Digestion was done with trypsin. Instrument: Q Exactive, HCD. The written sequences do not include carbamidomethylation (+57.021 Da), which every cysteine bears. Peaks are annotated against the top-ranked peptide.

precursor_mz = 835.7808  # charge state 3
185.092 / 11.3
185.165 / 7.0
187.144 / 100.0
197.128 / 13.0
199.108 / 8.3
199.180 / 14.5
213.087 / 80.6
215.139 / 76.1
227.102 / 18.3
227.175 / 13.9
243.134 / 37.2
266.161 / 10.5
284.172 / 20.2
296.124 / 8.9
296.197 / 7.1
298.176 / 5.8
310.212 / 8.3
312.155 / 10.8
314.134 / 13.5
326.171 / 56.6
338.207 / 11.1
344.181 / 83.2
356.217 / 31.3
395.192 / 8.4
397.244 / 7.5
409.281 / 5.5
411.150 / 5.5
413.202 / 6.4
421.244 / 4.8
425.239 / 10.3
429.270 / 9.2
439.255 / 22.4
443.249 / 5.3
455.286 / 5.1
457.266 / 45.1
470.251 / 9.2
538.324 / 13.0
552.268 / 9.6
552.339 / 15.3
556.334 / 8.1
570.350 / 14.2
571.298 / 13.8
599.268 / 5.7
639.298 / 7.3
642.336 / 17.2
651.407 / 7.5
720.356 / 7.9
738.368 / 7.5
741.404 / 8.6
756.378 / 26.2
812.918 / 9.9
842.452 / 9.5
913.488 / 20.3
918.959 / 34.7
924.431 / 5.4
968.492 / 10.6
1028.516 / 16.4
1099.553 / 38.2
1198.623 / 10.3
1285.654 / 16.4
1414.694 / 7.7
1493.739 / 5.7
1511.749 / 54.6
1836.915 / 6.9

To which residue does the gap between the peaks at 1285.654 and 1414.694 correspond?
The gap is 129.040, which matches glutamate (E), residue mass 129.043.

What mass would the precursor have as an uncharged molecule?
Neutral mass = 3 × (m/z − 1.00728) = 2504.321 Da.

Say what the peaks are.
284.172 y2 | 470.251 y3 | 571.298 y4 | 642.336 y5 | 741.404 y6 | 842.452 y7 | 913.488 y8 | 1028.516 y9 | 1099.553 y10 | 1198.623 y11 | 1285.654 y12 | 1414.694 y13 | 1511.749 y14 | 756.378 y14 2+ | 812.918 y15 2+ | 1836.915 y17 | 918.959 y17 2+ | 968.492 y18 2+ | 215.139 b2 | 344.181 b3 | 457.266 b4 | 570.350 b5 | 266.161 y2-H2O | 1493.739 y14-H2O | 197.128 b2-H2O | 326.171 b3-H2O | 439.255 b4-H2O | 552.339 b5-H2O | 651.407 b6-H2O | 187.144 a2 | 429.270 a4 | 185.092 PD-CO internal | 199.108 PE-CO internal | 199.180 IL-CO internal | 213.087 PD internal | 227.102 PE internal | 227.175 IL internal | 243.134 IE internal | 296.124 PES-H2O internal | 310.212 LVP internal | 312.155 VPD internal | 314.134 PES internal | 338.207 IEI-H2O internal | 356.217 IEI internal | 413.202 PESV internal | 425.239 LVPD internal | 455.286 EILV internal | 552.268 PDLPE internal | 599.268 PESVAD internal | 639.298 PDLPES internal

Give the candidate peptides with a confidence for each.
TIEILVPDLPESVADATVATWHK 99%

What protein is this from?
Dihydrolipoyllysine-residue succinyltransferase component of 2-oxoglutarate dehydrogenase complex (sucB, B6EHV5), residues 2 to 24.